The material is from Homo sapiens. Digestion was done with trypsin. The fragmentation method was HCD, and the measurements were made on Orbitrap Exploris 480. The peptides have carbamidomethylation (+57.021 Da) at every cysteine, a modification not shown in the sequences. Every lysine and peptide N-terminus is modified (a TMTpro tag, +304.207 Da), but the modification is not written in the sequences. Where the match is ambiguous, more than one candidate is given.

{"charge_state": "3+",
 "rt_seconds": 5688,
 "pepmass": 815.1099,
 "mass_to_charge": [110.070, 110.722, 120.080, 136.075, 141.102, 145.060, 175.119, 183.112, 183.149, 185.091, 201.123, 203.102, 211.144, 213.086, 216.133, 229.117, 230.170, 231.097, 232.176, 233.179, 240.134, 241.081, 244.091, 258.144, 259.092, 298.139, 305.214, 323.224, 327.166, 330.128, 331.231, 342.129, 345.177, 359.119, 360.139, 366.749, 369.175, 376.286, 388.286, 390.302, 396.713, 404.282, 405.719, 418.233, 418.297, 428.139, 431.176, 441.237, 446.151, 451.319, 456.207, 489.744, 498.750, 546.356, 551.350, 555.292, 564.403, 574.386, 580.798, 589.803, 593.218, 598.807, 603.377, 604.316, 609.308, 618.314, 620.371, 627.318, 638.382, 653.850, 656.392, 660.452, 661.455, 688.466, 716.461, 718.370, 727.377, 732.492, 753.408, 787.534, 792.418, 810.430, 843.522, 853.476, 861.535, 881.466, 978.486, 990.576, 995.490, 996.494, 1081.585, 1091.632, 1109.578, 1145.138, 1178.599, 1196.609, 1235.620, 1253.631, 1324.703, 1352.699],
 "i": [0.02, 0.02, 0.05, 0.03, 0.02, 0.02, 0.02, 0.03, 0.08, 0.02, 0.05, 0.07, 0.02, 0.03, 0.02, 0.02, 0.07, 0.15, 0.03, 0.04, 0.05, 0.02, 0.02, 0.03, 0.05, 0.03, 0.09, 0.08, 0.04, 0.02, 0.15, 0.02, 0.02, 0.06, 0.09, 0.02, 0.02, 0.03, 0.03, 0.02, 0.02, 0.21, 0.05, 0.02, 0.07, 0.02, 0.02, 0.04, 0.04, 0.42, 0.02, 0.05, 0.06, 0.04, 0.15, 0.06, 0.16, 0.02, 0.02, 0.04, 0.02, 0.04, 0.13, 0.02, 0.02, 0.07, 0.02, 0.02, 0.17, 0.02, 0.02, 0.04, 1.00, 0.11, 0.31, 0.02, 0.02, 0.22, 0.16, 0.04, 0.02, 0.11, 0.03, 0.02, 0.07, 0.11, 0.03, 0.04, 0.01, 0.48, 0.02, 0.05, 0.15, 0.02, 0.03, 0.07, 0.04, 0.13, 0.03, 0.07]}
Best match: VFSN[Deamidated]GADLSGVTEEAPLK
Confidence: 99%
Intensity explained: 73% | Backbone bonds with an ion: 17 of 17 | Taxon: Homo sapiens | Precursor neutral mass: 2442.308 Da
Matched peaks: 120.080 = imm. F; 145.060 = internal SG; 183.112 = internal LS-H2O; 183.149 = internal PL-CO; 201.123 = internal LS; 203.102 = internal TE-CO; 211.144 = internal PL; 213.086 = internal TE-H2O; 229.117 = internal DL; 231.097 = internal TE; 240.134 = internal LSG-H2O; 241.081 = internal EE-H2O; 244.091 = internal N[Deamidated]GA; 258.144 = internal LSG; 259.092 = internal EE; 298.139 = internal EAP; 305.214 = intact tag; 330.128 = internal EEA; 331.231 = y3++; 342.129 = internal TEE-H2O; 345.177 = internal SGVT; 359.119 = internal N[Deamidated]GAD; 360.139 = internal TEE; 366.749 = y4++; 376.286 = a1; 404.282 = b1; 431.176 = internal TEEA; 451.319 = y1; 551.350 = b2; 564.403 = y2; 620.371 = b3-H2O; 638.382 = b3; 661.455 = y3; 732.492 = y4; 753.408 = b4; 792.418 = b5-H2O; 810.430 = b5; 843.522 = y5-H2O; 853.476 = a6; 861.535 = y5; 881.466 = b6; 978.486 = b7-H2O; 990.576 = y6; 996.494 = b7; 1081.585 = a8; 1091.632 = y7; 1109.578 = b8; 1178.599 = b9-H2O; 1196.609 = b9; 1235.620 = b10-H2O; 1253.631 = b10; 1324.703 = a11; 1352.699 = b11